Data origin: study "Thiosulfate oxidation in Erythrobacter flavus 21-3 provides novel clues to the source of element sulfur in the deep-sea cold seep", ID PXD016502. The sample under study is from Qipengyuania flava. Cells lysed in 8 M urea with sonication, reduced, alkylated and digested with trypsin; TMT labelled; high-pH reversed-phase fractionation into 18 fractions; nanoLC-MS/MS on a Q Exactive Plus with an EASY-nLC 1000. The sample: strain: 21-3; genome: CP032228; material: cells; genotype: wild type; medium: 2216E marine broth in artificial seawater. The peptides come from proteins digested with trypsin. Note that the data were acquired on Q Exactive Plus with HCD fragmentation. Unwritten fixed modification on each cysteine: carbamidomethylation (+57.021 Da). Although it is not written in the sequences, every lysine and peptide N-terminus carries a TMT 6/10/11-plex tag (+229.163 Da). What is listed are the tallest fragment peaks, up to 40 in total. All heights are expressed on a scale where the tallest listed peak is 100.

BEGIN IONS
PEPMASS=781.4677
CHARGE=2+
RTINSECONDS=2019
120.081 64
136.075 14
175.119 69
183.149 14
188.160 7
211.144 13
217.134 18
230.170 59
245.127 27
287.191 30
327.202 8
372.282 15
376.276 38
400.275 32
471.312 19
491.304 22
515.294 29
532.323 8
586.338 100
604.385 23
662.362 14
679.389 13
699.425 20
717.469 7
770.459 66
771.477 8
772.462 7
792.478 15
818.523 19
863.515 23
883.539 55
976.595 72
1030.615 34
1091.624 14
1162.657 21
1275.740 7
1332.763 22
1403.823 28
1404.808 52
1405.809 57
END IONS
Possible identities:
1. GLADIAIFPFIR (prob. 0.99)
Modified residues: only the fixed ones
Elemental formula: C73[13C]4H121N16[15N]O17
Calculated mass: 1560.9231 Da
Bonds covered: 9 of 11
Marked peaks:
| m/z | ion |
|---|---|
| 175.119 | y1 +R |
| 532.323 | y4 +PFI |
| 679.389 | y5 +F |
| 792.478 | y6 +I |
| 863.515 | y7 +A |
| 976.595 | y8 +I |
| 1091.624 | y9 +D |
| 1162.657 | y10 +A |
| 1275.740 | y11 +L |
| 287.191 | b1 +G |
| 400.275 | b2 +L |
| 471.312 | b3 +A |
| 586.338 | b4 +D |
| 699.425 | b5 +I |
| 770.459 | b6 +A |
| 883.539 | b7 +I |
| 1030.615 | b8 +F |
| 515.294 | y4-NH3 |
| 662.362 | y5-NH3 |
| 372.282 | a2 |
| 772.462 | precursor-H2O++ |
| 217.134 | internal FP-CO |
| 245.127 | internal FP |
| 120.081 | F immonium |
| 230.170 | tag ion |